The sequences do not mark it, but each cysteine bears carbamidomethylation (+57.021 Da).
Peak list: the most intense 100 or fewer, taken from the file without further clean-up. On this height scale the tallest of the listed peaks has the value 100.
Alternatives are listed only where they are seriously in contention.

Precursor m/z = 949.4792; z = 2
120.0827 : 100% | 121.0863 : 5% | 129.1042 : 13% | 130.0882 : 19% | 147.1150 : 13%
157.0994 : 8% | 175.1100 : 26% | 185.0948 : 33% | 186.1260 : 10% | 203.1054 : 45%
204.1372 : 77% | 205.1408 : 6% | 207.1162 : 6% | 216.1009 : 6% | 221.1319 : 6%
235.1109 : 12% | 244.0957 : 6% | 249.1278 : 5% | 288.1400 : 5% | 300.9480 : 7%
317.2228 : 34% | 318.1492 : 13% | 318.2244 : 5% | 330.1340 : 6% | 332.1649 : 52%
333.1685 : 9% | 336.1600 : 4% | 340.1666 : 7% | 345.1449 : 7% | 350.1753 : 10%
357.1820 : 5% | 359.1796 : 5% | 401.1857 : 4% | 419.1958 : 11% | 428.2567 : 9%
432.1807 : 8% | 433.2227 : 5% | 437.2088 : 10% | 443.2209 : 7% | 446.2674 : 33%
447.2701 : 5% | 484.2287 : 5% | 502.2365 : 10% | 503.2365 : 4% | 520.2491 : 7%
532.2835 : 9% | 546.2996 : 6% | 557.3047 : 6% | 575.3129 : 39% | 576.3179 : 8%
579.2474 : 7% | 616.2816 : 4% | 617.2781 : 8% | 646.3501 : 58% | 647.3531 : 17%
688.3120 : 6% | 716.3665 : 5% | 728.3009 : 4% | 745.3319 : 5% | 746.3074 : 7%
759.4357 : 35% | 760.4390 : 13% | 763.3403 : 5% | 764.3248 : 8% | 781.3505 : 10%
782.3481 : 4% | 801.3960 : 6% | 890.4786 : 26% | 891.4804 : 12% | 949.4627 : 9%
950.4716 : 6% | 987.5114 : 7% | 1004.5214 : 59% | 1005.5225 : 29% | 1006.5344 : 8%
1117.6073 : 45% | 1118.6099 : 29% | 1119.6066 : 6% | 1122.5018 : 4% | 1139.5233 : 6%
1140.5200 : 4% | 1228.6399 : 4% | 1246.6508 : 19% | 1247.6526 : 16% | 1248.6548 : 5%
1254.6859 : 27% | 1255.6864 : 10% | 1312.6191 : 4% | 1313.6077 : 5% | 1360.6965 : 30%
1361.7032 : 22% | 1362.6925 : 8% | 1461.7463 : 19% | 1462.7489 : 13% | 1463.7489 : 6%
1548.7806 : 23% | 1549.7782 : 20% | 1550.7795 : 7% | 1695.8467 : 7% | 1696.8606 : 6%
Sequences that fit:
1. TTFSTNELNMLAEEIGK [99%]
Elemental formula: C81H132N20O30S
Measured neutral mass: 1896.944 Da
Peak labels:
120.0827: Imm-F
121.0863: Imm-F M+1
129.1042: y(1)-H2O
130.0882: y(1)-NH3
147.1150: y(1)
175.1100: a(2)
185.0948: b(2)-H2O
186.1260: y(2)-H2O
203.1054: b(2)
204.1372: y(2)
205.1408: y(2) M+1
207.1162: internal-FS-CO
216.1009: internal-TN
221.1319: internal-TF-CO
235.1109: internal-FS
244.0957: internal-NE
249.1278: internal-TF
317.2228: y(3)
318.1492: internal-TFS-H2O
318.2244: y(3) M+1
330.1340: internal-AEE
332.1649: b(3)-H2O
333.1685: b(3)-H2O M+1
336.1600: internal-TFS
345.1449: internal-TNE
350.1753: b(3)
357.1820: internal-NEL
359.1796: internal-LNM
419.1958: b(4)-H2O
428.2567: y(4)-H2O
432.1807: internal-STNE
437.2088: b(4)
443.2209: internal-LAEE
446.2674: y(4)
447.2701: y(4) M+1
520.2491: b(5)-H2O
557.3047: y(5)-H2O
575.3129: y(5)
576.3179: y(5) M+1
646.3501: y(6)
647.3531: y(6) M+1
759.4357: y(7)
760.4390: y(7) M+1
763.3403: b(7)-H2O
764.3248: b(7)-NH3
781.3505: b(7)
782.3481: b(7) M+1
890.4786: y(8)
891.4804: y(8) M+1
1004.5214: y(9)
1005.5225: y(9) M+1
1006.5344: y(9) M+2
1117.6073: y(10)
1118.6099: y(10) M+1
1119.6066: y(10) M+2
1122.5018: b(10)-NH3
1139.5233: b(10)
1140.5200: b(10) M+1
1228.6399: y(11)-H2O
1246.6508: y(11)
1247.6526: y(11) M+1
1248.6548: y(11) M+2
1360.6965: y(12)
1361.7032: y(12) M+1
1461.7463: y(13)
1462.7489: y(13) M+1
1463.7489: y(13) M+2
1548.7806: y(14)
1549.7782: y(14) M+1
1550.7795: y(14) M+2
1695.8467: y(15)
1696.8606: y(15) M+1

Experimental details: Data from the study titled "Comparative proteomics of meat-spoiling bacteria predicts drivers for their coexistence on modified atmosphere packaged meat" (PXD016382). Sample details: material: bacterial cells; medium: meat simulation medium; time: exponential growth phase. Digestion was done with trypsin. Acquisition details: instrument Q Exactive HF-X, fragmentation HCD.